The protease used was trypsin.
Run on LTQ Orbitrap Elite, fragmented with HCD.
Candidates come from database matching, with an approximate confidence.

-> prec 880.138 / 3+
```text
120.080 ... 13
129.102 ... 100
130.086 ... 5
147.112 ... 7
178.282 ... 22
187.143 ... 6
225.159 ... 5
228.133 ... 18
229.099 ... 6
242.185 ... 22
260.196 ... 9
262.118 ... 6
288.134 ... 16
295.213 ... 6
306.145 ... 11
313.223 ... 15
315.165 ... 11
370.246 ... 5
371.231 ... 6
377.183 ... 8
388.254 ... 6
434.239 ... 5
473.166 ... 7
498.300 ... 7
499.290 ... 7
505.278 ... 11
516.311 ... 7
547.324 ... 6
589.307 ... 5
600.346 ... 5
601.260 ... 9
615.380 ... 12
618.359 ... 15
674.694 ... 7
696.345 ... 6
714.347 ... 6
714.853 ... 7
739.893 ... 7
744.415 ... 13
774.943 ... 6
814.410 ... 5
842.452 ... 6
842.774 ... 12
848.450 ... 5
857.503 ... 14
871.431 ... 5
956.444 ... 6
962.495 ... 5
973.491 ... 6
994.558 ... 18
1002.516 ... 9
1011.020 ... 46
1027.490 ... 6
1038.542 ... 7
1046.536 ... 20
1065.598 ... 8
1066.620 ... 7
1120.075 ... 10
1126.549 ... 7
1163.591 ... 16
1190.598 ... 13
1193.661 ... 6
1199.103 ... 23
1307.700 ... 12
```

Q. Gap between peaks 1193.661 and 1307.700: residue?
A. Gap: 114.039 | Match: asparagine (N) | Residue mass: 114.043

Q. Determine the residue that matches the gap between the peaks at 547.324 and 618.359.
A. The gap amounts to 71.035; the matching residue is alanine (A) at residue mass 71.037.

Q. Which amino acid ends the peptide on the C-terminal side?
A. The residue is lysine (K).

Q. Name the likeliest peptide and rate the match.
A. LKASFAPMEDKLNQAHLEVQQLK
Estimated probability: 0.99
Other possibilities: -

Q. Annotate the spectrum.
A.
- y1, 147.112
- y2, 260.196
- y3, 388.254
- y4, 516.311
- y5, 615.380
- y6, 744.415
- y7, 857.503
- y8, 994.558
- y9, 1065.598
- y10, 1193.661
- y11, 1307.700
- y13++, 774.943
- y16++, 962.495
- y17++, 1011.020
- y18++, 1046.536
- y19++, 1120.075
- y20++, 1163.591
- y21++, 1199.103
- b2, 242.185
- b3, 313.223
- b5, 547.324
- b6, 618.359
- y1-H2O, 129.102
- y1-NH3, 130.086
- y3-H2O, 370.246
- y3-NH3, 371.231
- y4-H2O, 498.300
- y4-NH3, 499.290
- y17-NH3++, 1002.516
- y21-NH3++, 1190.598
- b2-NH3, 225.159
- b3-H2O, 295.213
- b6-H2O, 600.346
- b13-NH3++, 714.853
- b15-NH3++, 814.410
- LN internal, 228.133
- PM internal, 229.099
- ASF-H2O internal, 288.134
- ASF internal, 306.145
- ASFA internal, 377.183
- KASF internal, 434.239
- PMED internal, 473.166
- PMEDK internal, 601.260
- PMEDKL internal, 714.347
- imm(F), 120.080

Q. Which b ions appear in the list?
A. b2, b3, b5 and b6.